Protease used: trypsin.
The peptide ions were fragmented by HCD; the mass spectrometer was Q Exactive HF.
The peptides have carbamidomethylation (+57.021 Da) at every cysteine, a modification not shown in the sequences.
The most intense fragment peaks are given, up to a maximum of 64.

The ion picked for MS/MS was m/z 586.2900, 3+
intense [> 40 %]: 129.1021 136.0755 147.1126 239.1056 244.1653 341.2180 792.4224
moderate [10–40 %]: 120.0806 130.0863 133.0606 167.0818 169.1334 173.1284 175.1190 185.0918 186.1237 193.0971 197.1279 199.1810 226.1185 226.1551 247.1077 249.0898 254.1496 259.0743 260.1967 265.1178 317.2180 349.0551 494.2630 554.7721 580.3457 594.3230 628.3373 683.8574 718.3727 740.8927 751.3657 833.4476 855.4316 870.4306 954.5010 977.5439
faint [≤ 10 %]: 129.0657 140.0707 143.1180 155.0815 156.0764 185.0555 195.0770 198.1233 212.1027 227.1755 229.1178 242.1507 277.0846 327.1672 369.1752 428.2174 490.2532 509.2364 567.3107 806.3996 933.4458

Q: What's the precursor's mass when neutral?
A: 1755.848 Da, obtained as 3 × (m/z − 1.00728).

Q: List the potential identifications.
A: M(+15.99)EPQTTVVHNATDGIK
Confidence: very high

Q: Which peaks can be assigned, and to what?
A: {"129.1021": "y1-H2O+", "130.0863": "y1-NH3+", "147.1126": "y1+", "249.0898": "a2+", "259.0743": "b2-H2O+", "260.1967": "y2+", "277.0846": "b2+", "317.2180": "y3+", "327.1672": "internal PQT", "428.2174": "y8++", "494.2630": "y14+++", "628.3373": "y12++", "683.8574": "y13-NH3++", "718.3727": "y7+", "740.8927": "y14++", "855.4316": "y8+", "954.5010": "y9+"}